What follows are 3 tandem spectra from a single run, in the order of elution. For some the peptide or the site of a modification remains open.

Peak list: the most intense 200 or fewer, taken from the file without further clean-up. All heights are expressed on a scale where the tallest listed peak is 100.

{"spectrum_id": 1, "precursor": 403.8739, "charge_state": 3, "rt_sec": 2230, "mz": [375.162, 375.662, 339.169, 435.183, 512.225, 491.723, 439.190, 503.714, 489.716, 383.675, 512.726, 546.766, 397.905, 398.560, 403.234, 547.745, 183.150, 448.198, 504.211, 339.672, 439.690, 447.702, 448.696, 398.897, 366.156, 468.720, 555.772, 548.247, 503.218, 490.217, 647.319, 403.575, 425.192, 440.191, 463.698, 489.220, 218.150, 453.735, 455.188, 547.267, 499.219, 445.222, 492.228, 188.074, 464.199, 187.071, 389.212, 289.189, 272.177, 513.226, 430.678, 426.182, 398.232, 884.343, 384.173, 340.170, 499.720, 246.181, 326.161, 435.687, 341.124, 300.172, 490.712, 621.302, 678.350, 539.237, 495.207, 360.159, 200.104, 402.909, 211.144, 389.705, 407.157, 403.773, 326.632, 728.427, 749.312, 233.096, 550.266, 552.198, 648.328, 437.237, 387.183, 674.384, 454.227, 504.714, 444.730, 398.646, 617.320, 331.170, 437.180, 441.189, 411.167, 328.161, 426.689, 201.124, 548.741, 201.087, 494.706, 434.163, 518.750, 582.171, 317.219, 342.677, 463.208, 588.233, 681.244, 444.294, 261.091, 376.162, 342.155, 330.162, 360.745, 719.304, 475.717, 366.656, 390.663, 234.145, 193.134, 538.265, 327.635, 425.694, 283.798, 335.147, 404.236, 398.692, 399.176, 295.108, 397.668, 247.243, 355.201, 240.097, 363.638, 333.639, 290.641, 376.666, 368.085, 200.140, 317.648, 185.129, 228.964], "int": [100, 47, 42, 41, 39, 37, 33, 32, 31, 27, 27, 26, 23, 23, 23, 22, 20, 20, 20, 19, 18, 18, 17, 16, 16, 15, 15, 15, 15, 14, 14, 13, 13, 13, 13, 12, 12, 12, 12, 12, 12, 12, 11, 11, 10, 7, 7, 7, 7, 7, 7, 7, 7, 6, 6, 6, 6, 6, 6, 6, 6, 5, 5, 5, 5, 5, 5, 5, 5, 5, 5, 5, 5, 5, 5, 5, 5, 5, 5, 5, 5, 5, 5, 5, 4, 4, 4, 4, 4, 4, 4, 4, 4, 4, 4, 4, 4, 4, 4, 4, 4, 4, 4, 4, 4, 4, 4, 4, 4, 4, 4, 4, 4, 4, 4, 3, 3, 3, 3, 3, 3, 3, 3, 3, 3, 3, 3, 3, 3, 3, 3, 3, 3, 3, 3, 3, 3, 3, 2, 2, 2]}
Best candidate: none found
Precursor neutral mass: 1208.600 Da

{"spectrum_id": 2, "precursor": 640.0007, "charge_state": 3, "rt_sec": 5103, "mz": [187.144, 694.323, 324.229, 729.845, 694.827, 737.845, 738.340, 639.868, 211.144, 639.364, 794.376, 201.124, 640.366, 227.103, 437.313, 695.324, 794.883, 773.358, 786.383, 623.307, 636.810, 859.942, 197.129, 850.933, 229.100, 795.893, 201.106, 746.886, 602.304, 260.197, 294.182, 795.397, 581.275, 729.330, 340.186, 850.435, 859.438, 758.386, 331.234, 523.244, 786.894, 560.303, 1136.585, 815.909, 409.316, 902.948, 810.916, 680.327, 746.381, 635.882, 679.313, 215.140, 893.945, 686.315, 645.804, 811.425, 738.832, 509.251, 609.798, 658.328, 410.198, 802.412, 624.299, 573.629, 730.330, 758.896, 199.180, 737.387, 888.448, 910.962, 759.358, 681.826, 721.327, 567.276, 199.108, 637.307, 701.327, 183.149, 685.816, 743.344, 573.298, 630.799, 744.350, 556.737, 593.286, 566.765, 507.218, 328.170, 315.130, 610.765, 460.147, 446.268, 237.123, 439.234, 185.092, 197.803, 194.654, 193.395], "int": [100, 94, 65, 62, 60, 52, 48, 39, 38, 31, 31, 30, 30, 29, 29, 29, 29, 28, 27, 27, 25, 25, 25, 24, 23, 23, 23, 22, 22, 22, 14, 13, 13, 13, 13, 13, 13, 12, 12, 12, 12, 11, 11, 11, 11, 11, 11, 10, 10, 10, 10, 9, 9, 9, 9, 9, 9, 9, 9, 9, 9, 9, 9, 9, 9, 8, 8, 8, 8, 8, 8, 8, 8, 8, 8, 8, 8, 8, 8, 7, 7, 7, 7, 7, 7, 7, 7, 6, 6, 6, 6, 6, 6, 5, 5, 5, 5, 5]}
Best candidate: ISPELLQISPEVQDALK with a calcium ion in place of two protons (+37.947 Da); the site is not settled [very low, 35%]
Precursor neutral mass: 1916.980 Da
Peaks accounted for: b2 201.124, y15(2+) isotope 859.942, y15-NH3(2+) 850.933, y16(3+) 602.304, y2 260.197, y15-H2O(2+) 850.435, y15(2+) 859.438, y3 331.234, y16(2+) 902.948, y14(2+) 810.916, y13(2+) 746.381, y16-H2O(2+) 893.945, y14(2+) isotope 811.425, y14-NH3(2+) 802.412, y11-H2O(2+) 624.299, y15(3+) isotope 573.629, y13-H2O(2+) 737.387, y15(3+) 573.298, y4 446.268

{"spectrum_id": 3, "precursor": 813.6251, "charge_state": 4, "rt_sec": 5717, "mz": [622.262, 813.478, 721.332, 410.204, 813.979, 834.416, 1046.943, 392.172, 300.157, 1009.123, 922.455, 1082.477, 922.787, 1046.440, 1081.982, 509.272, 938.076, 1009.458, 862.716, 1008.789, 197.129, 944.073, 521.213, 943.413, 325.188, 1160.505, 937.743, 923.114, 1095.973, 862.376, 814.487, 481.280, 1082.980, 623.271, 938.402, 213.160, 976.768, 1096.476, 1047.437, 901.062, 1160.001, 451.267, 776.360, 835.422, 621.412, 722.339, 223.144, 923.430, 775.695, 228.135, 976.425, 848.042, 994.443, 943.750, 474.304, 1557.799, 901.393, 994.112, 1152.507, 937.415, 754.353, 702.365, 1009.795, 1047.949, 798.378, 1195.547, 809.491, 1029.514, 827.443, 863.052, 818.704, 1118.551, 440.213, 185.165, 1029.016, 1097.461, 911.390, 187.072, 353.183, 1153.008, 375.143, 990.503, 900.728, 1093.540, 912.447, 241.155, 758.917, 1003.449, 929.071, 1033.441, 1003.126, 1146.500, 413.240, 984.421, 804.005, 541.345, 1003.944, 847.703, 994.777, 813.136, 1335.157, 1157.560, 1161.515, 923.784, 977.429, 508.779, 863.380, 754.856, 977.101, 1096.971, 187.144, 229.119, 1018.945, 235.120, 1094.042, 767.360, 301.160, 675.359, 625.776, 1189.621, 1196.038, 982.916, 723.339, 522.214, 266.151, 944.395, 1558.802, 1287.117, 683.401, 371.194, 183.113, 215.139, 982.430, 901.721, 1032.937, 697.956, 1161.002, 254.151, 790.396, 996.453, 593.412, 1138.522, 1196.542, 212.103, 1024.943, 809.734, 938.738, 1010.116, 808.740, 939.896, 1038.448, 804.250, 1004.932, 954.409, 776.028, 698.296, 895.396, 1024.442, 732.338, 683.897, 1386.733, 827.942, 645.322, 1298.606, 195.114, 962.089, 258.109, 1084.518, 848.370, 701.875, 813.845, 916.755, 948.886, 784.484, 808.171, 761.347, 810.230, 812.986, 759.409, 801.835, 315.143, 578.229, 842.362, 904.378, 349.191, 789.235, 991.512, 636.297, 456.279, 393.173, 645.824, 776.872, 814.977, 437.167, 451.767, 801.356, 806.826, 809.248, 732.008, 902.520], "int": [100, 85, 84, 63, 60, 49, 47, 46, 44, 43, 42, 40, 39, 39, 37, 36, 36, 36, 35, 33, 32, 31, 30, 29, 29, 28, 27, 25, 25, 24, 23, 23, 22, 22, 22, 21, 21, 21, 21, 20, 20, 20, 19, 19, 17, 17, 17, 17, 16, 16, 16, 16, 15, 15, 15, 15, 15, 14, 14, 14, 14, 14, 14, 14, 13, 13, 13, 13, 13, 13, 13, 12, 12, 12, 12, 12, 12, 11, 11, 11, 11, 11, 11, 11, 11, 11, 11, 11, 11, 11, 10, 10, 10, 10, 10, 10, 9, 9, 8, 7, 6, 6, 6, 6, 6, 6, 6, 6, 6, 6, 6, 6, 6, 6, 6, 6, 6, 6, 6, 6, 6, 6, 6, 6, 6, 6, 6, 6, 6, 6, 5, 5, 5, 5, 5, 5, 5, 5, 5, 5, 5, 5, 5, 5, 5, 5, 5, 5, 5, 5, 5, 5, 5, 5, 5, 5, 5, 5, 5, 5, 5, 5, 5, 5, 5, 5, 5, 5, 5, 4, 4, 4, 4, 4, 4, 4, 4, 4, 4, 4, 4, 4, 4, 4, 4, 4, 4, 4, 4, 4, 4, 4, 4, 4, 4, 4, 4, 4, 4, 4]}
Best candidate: AGVPVQDMEMWQFHPTGIAGAGVLVTEGC(+57.02)R, carrying a calcium ion in place of two protons (+37.947 Da) at an undetermined site [high, 90%]
Precursor neutral mass: 3250.471 Da
Peaks accounted for: y5 622.262, y6 721.332, y7 834.416, y3 392.172, y27(3+) isotope 1009.123, y27(3+) 2nd isotope 1009.458, y23(3+) isotope 862.716, y27(3+) 1008.789, y4 521.213, y25(3+) 943.413, b4 325.188, b22(2+) isotope 1160.505, b20(2+) 1095.973, y23(3+) 862.376, y5 isotope 623.271, y26(3+) isotope 976.768, b20(2+) isotope 1096.476, y24(3+) isotope 901.062, b22(2+) 1160.001, y7 isotope 835.422, y6 isotope 722.339, b3 228.135, y26(3+) 976.425, y25(3+) isotope 943.750, y16 1557.799, y24(3+) 2nd isotope 901.393, y27(3+) 3rd isotope 1009.795, b8 798.378, y23(3+) 2nd isotope 863.052, y22(3+) 818.704, y11 1118.551, internal PVQD 440.213, y3-NH3 375.143, y9 990.503, y24(3+) 900.728, y26(3+) 3rd isotope 977.429, y23(3+) 3rd isotope 863.380, y26(3+) 2nd isotope 977.101, b20(2+) 2nd isotope 1096.971, y6 2nd isotope 723.339, y4 isotope 522.214, y16 isotope 1558.802, y24(3+) 3rd isotope 901.721, b22(2+) 2nd isotope 1161.002, internal GVP 254.151, y9 isotope 991.512, y3 isotope 393.173

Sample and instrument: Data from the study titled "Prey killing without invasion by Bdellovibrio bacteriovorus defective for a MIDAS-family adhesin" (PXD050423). Sample conditions: organism: Escherichia coli prey with Bdellovibrio bacteriovorus predator; strain: B. bacteriovorus HD100 Δbd0875 on E. coli S17-1; material: empty bdelloplasts enriched by Percoll gradient; genotype: predator deletion of bd0875 (MIDAS adhesin). Digestion of the proteins employed trypsin. MS2 spectra: HCD, acquired on Q Exactive.